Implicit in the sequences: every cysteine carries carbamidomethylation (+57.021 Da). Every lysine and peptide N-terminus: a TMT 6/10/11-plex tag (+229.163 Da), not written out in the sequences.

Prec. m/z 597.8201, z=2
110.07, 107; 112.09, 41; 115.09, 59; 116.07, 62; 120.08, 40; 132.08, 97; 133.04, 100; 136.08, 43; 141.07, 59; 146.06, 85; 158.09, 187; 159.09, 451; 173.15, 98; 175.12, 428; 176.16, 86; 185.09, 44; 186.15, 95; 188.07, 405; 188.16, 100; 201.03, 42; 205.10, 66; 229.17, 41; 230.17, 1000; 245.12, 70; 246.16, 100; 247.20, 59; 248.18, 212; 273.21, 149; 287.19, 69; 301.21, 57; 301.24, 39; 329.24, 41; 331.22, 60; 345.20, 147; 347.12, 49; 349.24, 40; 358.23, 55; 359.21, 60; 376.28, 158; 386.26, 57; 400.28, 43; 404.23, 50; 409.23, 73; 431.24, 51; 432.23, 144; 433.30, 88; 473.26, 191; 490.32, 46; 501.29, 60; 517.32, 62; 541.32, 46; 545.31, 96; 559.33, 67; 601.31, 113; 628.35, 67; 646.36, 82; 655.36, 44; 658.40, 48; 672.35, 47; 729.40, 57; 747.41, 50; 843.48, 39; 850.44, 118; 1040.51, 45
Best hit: DSITTWSR (0.99)
Mods: only the fixed ones
Mass error: +1.1 ppm
Backbone bonds with an ion: 6 of 7
From protein: Small ribosomal subunit protein uS19c (rps19, Q4G361)
Taxon: Emiliania huxleyi
Precursor neutral mass: 1193.626 Da
Residues the ladder does not order: W6-S7
Identified fragments:
m/z 112.09: immonium R-NH3
m/z 158.09: y(1)-NH3+
m/z 159.09: immonium W
m/z 175.12: y(1)+
m/z 230.17: cleaved tag
m/z 245.12: y(2)-NH3+
m/z 345.20: b(1)+
m/z 404.23: a(2)+
m/z 432.23: b(2)+
m/z 517.32: a(3)+
m/z 545.31: b(3)+
m/z 628.35: b(4)-H2O+
m/z 646.36: b(4)+
m/z 729.40: b(5)-H2O+
m/z 747.41: b(5)+
m/z 850.44: y(7)+

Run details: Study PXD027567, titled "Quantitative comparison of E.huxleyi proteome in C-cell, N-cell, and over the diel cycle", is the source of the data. The sample derives from Emiliania huxleyi. Digestion enzyme: trypsin. Mass spectrometer Q Exactive HF, fragmentation HCD.